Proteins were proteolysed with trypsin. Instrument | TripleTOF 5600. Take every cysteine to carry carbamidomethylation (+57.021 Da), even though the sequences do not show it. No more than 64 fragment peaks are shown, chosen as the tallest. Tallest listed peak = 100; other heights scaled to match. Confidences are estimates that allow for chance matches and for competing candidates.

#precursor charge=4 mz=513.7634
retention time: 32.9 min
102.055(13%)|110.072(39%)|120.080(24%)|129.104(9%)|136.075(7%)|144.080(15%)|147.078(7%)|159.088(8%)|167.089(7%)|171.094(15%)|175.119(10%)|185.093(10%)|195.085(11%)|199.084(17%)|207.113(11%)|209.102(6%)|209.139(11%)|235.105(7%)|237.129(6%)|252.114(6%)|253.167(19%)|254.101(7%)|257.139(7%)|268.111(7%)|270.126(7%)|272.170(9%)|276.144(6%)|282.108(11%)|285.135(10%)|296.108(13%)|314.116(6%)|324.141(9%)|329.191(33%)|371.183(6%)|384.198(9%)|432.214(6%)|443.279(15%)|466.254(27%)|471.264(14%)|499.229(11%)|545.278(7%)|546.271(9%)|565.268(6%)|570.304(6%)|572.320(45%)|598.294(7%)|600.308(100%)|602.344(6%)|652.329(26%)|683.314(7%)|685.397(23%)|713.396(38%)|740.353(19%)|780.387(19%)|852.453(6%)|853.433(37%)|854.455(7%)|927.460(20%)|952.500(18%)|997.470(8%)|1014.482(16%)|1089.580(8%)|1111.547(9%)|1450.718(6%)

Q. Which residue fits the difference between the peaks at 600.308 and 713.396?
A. The two peaks differ by 113.088; this matches leucine or isoleucine (L/I), residue mass 113.084.

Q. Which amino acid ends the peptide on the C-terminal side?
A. Residue: arginine (R).

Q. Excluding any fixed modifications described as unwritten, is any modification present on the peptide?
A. Modifications to report: none.

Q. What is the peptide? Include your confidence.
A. {"LRNSELIDPSFQWHGPR": 0.99}

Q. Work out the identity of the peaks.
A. imm E 102.055, imm H 110.072, imm F 120.080, y1 175.119, int. PS 185.093, int. HG 195.085, int. SF-CO 207.113, int. SF 235.105, b2-NH3 253.167, y2 272.170, y3 329.191, y9^3+ 371.183, y4 466.254, b4 471.264, y8-NH3^2+ 499.229, b5 600.308, y5 652.329, a6 685.397, b6 713.396, y6 780.387, b14-H2O^2+ 853.433, y7 927.460, y8-NH3 997.470, y8 1014.482, y9 1111.547